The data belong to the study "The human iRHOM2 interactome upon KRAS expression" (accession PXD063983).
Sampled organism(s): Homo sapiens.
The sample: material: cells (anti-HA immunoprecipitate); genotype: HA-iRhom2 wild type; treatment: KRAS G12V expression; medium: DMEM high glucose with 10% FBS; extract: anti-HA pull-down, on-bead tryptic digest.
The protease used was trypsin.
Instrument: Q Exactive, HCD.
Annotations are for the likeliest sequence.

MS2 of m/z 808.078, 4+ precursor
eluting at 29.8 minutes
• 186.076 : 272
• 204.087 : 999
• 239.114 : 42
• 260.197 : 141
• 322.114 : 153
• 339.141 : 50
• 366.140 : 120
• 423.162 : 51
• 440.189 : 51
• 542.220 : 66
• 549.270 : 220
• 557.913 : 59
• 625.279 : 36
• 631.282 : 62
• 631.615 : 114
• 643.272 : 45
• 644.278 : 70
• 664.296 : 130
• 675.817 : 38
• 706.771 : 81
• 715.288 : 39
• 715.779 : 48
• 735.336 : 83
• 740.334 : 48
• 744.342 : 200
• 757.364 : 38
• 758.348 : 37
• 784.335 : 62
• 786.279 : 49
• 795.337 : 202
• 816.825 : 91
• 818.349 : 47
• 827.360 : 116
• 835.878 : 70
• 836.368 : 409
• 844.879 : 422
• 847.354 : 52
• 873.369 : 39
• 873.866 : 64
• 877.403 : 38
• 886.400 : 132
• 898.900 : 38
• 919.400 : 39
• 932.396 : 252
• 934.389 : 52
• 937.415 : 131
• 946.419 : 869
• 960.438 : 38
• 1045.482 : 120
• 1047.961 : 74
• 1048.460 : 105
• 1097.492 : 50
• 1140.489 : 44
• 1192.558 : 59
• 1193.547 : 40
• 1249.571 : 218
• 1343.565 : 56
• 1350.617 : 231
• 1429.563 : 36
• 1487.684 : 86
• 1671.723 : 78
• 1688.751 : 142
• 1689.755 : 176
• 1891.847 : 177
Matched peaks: y2 +IK 260.197, y4 +C(cam)E 549.270, y5 +D 664.296, y6 +M 795.337, y7 +H 932.396, y8 +L 1045.482, y9 +F 1192.558, y10 +G 1249.571, y11 +T 1350.617, y11^2 675.817, y12 +H 1487.684, y12^2 744.342, b3 +SNH 339.141, b4 +T 440.189, b6 +GF 644.278, b7 +L 757.364, b10 +HMD 1140.489, b12 +C(cam)E 1429.563, b12^2 715.288, y12-H2O^2 735.336, b3-NH3 322.114, b4-NH3 423.162, b7-NH3 740.334, b8-NH3 877.403, b12-NH3^2 706.771, HexNAc-H2O oxonium 186.076, HexNAc oxonium 204.087, HexHexNAc oxonium 366.140, Y1^3 631.282, Y0^2 844.879, Y1^2 946.419, Y2^2 1047.961, Y0 1688.751, Y1 1891.847, internal HT 239.114, Y1^3 13C 631.615, Y2^2 13C 1048.460, Y0 13C 1689.755
Assignment: SN(HexNAc2Hex7)HTGFLHMDC(cam)EIK
Posterior probability: 90%
PTMs: an N-glycan of composition HexNAc2Hex7 on N2 and carbamidomethylation on C11
Monoisotopic mass: 3228.2732 Da
Explained intensity: 76%
Bond coverage: 10 of 13
Residues whose order the peaks leave open: S1-N2, C11-E12, I13-K14